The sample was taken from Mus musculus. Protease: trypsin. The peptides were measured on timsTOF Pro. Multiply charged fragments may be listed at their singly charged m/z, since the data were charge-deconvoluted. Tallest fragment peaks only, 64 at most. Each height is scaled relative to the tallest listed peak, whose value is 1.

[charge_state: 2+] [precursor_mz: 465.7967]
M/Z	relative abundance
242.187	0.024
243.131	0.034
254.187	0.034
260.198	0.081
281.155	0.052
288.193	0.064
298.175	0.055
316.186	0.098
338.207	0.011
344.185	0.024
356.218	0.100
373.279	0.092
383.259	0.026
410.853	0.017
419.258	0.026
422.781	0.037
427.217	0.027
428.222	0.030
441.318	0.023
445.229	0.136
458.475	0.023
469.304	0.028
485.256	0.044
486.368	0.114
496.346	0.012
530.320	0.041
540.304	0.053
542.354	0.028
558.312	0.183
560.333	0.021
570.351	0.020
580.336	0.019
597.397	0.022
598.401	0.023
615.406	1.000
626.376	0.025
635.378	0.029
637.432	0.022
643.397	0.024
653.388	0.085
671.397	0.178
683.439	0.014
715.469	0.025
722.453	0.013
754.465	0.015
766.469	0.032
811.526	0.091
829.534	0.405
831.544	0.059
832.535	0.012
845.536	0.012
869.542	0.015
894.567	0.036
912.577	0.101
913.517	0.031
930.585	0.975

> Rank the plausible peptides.
TK[+86.0368]EILLK (probable)

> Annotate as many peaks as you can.
242.187 (y2-H2O+); 260.198 (y2+); 288.193 (a2+); 298.175 (b2-H2O+); 316.186 (b2+); 338.207 (int(EIL-H2O)); 356.218 (int(EIL)); 373.279 (y3+); 427.217 (b3-H2O+); 445.229 (b3+); 469.304 (int(EILL)); 486.368 (y4+); 530.320 (a4+); 540.304 (b4-H2O+); 558.312 (b4+); 570.351 (int(K[+86.0368]EIL)); 597.397 (y5-H2O+); 615.406 (y5+); 643.397 (a5+); 653.388 (b5-H2O+); 671.397 (b5+); 766.469 (b6-H2O+); 811.526 (y6-H2O+); 829.534 (y6+); 930.585 (precursor+)

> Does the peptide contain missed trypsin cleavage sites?
Zero.

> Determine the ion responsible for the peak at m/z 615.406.
m/z 615.406 = y5+; the last 5 residues (EILLK), charge 1+.